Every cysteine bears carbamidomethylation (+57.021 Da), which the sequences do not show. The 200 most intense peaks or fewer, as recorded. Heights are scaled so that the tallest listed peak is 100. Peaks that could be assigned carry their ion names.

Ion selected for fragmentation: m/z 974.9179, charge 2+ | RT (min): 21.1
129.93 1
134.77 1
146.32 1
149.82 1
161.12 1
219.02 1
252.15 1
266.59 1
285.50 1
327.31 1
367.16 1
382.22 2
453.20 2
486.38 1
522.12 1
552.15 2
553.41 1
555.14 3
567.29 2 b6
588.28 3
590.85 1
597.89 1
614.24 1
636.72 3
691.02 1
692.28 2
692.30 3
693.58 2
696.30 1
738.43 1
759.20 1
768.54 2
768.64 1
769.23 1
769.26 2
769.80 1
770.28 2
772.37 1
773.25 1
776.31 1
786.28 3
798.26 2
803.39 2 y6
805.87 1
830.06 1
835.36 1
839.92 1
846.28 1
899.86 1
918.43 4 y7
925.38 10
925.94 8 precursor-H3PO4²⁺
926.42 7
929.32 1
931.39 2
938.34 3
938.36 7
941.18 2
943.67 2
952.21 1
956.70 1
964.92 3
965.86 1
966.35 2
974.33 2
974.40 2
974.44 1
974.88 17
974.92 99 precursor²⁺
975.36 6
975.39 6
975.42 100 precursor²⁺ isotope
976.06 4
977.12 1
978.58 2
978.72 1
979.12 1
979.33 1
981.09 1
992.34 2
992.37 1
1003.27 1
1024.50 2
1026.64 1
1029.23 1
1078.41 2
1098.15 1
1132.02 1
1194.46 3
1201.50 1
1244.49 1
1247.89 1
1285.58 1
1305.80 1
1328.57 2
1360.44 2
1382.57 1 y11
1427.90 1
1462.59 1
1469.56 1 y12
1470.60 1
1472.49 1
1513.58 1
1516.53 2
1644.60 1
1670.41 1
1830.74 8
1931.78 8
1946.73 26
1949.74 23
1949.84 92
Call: [-17.0265]-QPTVASPAES[+79.9663]DEENRQK
Certainty: more likely than not, 80%
Other possibilities: [-17.0265]-QPTVAS[+79.9663]PAESDEENRQK [less likely, 10%]
From protein: DNA-binding protein SATB1 (SATB1, Q01826); Residues: 628-644

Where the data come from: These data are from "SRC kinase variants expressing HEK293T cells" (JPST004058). The specimen is from Homo sapiens. Digest: trypsin.